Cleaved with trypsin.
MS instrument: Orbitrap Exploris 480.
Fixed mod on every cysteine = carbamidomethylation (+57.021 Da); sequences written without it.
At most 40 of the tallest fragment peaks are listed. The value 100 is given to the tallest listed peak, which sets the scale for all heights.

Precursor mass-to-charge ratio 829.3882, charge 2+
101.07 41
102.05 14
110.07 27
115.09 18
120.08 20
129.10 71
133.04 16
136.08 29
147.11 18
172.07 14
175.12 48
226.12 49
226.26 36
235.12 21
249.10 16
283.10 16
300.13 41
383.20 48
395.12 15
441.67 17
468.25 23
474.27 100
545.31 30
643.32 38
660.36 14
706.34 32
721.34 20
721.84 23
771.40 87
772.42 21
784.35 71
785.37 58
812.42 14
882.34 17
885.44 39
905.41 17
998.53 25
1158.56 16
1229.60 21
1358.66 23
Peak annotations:
101.07  imm(Q)
102.05  imm(E)
129.10  y1-H2O
133.04  imm(C(cam))
147.11  y1
172.07  b2
283.10  b3-NH3
300.13  b3
474.27  y4
545.31  y5
771.40  y7
885.44  y8
998.53  y9
1158.56  y10
1229.60  y11
1358.66  y12
Top hit: NGQEACLNPEAPMVK (99%)
PTMs: only the fixed ones
Share of listed intensity explained: 45%
Bond coverage: 10 of 14
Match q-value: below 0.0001
Neutral mass: 1656.762 Da
Residues whose order the peaks leave open: N1-G2, P9-E10, P12-V14